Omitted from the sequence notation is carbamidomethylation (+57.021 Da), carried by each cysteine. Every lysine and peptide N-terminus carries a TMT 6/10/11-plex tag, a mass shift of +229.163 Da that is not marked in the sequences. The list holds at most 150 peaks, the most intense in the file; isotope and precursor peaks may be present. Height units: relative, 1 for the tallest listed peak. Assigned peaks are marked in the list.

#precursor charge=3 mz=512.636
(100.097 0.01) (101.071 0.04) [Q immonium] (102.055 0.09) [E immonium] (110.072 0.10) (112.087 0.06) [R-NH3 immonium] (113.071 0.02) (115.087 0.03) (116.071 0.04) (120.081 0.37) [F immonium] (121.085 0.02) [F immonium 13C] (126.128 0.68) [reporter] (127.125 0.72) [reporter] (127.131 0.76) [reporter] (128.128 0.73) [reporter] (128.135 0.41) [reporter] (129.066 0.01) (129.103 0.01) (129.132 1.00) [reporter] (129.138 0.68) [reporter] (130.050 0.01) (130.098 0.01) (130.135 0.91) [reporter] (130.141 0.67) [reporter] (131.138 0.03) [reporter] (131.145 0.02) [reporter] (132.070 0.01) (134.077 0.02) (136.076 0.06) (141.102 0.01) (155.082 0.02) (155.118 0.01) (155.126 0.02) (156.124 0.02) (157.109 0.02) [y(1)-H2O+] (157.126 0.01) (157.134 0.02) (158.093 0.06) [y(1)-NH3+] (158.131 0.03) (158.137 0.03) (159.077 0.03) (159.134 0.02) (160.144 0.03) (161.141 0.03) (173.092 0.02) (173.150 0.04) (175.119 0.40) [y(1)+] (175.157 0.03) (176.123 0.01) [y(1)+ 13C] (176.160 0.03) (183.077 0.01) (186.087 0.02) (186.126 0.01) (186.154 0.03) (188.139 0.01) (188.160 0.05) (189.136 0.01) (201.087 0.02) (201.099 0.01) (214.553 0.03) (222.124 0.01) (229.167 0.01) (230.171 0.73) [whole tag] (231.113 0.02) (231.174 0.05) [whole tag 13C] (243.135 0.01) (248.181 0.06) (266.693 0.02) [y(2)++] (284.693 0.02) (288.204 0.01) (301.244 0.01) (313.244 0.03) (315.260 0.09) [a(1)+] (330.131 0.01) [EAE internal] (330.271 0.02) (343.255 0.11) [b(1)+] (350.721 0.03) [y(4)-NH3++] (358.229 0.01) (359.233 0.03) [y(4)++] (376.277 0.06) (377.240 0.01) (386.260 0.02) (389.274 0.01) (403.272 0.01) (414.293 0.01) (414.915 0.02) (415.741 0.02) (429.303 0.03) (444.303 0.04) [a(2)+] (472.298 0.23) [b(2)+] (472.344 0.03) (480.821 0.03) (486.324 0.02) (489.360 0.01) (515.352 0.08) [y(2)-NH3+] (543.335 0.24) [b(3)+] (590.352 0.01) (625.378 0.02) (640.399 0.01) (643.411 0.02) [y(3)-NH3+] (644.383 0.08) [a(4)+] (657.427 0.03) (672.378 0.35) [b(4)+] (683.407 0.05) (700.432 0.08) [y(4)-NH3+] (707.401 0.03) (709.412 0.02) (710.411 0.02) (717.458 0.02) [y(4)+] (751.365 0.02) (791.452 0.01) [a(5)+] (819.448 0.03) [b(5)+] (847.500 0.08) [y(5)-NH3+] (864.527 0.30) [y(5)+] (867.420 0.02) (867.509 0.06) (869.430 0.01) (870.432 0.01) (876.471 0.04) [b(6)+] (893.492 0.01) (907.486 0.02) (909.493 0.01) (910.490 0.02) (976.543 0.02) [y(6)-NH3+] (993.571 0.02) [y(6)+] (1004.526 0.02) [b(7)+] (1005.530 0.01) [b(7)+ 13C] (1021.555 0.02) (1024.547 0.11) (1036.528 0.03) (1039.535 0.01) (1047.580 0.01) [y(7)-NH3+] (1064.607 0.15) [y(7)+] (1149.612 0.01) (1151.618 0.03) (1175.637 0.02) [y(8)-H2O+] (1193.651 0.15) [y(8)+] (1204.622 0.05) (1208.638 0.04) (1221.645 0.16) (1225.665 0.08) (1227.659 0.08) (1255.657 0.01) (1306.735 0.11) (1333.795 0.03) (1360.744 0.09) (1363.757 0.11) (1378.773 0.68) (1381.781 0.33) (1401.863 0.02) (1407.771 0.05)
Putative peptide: LEAEFGQKR [confident]
Modified residues: only the fixed ones
Theoretical neutral mass: 1534.8873 Da
Bonds covered: 8 of 8
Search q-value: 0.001
From protein: Selenocysteine lyase (SCLY, Q96I15)
Protein's organism: Homo sapiens
Neutral mass: 1534.886 Da

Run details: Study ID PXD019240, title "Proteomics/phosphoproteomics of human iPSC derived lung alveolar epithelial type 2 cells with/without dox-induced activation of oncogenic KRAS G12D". Source organism: Homo sapiens. The sample: strain: iPSC line with NKX2-1 GFP and SFTPC tdTomato reporters; material: iPSC-derived alveolar epithelial type 2 cells; genotype: doxycycline-inducible KRAS G12D in AAVS1; extract: whole proteome; tmt mix: doxycycline vs vehicle. Proteolysis: trypsin. Spectra were acquired on Q Exactive HF-X. Peaks come from MaxQuant's processed lists, in which most multiply charged fragments are given as 1+.